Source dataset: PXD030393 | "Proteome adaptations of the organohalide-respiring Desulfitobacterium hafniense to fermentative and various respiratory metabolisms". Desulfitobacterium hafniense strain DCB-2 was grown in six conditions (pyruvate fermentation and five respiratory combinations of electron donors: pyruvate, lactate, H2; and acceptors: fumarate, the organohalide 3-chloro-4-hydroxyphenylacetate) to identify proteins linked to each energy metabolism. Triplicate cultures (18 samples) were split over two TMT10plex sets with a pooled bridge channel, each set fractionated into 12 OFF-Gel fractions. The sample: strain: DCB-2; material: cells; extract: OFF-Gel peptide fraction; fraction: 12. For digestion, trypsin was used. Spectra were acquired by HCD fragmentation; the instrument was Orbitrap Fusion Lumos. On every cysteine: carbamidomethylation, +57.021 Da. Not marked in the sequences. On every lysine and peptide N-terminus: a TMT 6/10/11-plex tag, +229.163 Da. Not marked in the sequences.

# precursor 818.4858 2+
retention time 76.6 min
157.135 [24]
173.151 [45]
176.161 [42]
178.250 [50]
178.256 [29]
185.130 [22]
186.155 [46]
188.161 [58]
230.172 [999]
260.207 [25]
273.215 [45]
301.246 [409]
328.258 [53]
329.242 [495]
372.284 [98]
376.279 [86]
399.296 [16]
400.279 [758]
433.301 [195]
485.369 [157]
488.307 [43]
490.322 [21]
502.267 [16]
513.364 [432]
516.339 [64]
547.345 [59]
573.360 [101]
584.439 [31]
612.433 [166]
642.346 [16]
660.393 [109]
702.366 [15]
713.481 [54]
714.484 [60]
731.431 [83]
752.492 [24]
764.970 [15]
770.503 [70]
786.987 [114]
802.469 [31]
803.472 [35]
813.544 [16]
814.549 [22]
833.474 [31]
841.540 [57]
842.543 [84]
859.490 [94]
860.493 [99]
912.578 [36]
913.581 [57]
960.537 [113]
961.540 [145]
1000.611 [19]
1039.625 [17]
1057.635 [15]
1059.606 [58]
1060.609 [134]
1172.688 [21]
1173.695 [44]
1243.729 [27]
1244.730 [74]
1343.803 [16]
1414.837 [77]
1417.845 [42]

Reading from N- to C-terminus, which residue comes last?
Lysine, K.

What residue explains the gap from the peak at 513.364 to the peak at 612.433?
Here the gap is 99.069, a match for valine (V) with its residue mass of 99.068.

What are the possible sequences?
VAIVTGAASGM[+15.9949]GK
Confidence: almost certain, 99%

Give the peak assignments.
  157.135 internal AI-CO
  185.130 internal AI
  230.172 cleaved tag
  301.246 a1
  329.242 b1
  372.284 a2
  376.279 y1
  400.279 b2
  433.301 y2
  485.369 a3
  513.364 b3
  516.339 y3-CH4SO
  573.360 y4-CH4SO
  584.439 a4
  612.433 b4
  660.393 y5-CH4SO
  713.481 b5
  731.431 y6-CH4SO
  752.492 b6-H2O
  770.503 b6
  802.469 y7-CH4SO
  813.544 a7
  841.540 b7
  859.490 y8-CH4SO
  860.493 y8-CH4SO isotope
  912.578 b8
  960.537 y9-CH4SO
  1059.606 y10-CH4SO
  1172.688 y11-CH4SO
  1243.729 y12-CH4SO

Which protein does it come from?
Short-chain dehydrogenase/reductase SDR (Dhaf_2647, B8FW61), residues 7 to 19.

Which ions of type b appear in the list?
b1, b2, b3, b4, b5, b6, b7 and b8.

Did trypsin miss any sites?
No site was missed.